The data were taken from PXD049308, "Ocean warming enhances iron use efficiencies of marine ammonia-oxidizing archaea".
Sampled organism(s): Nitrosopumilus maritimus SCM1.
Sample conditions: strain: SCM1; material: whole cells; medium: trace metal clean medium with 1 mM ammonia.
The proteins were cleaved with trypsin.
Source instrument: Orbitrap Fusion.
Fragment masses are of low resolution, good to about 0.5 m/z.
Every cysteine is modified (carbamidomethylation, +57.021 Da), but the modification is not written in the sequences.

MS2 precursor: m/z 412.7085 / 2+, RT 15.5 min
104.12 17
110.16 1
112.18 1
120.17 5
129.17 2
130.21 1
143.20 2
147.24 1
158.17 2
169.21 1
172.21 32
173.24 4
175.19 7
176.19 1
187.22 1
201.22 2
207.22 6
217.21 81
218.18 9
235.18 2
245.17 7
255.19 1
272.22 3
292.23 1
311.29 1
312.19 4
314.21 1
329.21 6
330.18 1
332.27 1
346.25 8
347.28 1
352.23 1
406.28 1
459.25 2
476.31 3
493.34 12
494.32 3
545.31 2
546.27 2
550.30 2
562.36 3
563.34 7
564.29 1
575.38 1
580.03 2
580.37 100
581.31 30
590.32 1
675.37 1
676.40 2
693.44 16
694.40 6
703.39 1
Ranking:
1. MISFGNR 99%
Mods: none
Elemental formula: C35H57N11O10S
Bond coverage: 5 of 6
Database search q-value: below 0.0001
Protein match: 3-hydroxypropionate--CoA ligase [ADP-forming] (Nmar_1309, A9A2G6)
Taxon: Nitrosopumilus maritimus
Neutral mass: 823.402 Da
Ion assignments:
y1 175.19
y3 346.25
y4 493.34
y5 580.37
y6 693.44
b2 245.17
y1-17 158.17
y2-17 272.22
y3-17 329.21
y4-17 476.31
y5-18 562.36
y5-17 563.34
a2 217.21
imm. F 120.17
y4 13C 494.32
y5-17 13C 564.29
y5 13C 581.31
y6 13C 694.40